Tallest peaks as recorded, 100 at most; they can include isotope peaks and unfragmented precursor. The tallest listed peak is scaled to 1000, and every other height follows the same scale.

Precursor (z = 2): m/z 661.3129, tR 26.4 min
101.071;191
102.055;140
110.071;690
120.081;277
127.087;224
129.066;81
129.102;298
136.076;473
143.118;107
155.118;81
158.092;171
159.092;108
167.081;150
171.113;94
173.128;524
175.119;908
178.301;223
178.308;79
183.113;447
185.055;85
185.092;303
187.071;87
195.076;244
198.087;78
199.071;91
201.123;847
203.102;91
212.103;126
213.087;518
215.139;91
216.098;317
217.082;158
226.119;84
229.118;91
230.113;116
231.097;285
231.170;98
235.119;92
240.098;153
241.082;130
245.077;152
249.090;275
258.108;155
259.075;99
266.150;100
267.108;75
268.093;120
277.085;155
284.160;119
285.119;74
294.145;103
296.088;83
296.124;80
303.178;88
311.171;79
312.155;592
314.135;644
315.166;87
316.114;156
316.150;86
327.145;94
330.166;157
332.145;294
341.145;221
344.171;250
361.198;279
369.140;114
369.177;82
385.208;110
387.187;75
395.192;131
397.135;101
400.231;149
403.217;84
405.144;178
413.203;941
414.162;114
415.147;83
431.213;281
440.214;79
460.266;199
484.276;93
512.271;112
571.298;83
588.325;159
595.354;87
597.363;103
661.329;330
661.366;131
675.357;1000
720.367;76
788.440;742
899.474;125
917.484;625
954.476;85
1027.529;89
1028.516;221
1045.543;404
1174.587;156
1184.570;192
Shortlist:
1) M[Oxidation]EQEISQVWR - 99%
PTMs: oxidation on M1
Mass error: -1.5 ppm
Explained intensity: 38%
Cleavages seen: 9 of 9
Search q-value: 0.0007
Protein match: Uncharacterized protein (O3P69_015773, A0AAW0T7H2)
Species: Scylla paramamosain
Precursor neutral mass: 1320.611 Da
Order not fixed by the main ion series: none
Assignments: 675.357 -> y5 | 175.119 -> y1 | 788.440 -> y6 | 917.484 -> y7 | 312.155 -> int EIS-H2O | 213.087 -> b2-CH4SO | 1045.543 -> y8 | 361.198 -> y2 | 249.090 -> a2 | 344.171 -> y2-NH3 | 1028.516 -> y8-NH3 | 341.145 -> b3-CH4SO | 460.266 -> y3 | 101.071 -> immonium Q | 405.144 -> b3 | 158.092 -> y1-NH3 | 588.325 -> y4 | 330.166 -> int EIS | 1174.587 -> y9 | 277.085 -> b2 | 102.055 -> immonium E | 899.474 -> y7-H2O | 159.092 -> immonium W | 259.075 -> b2-H2O | 1027.529 -> y8-H2O | 315.166 -> int SQV | 571.298 -> y4-NH3

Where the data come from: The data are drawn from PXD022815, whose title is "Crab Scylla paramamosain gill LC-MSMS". The sample under study is from Scylla paramamosain. Enzyme: trypsin. Instrument = Orbitrap Fusion Lumos; fragmentation = HCD.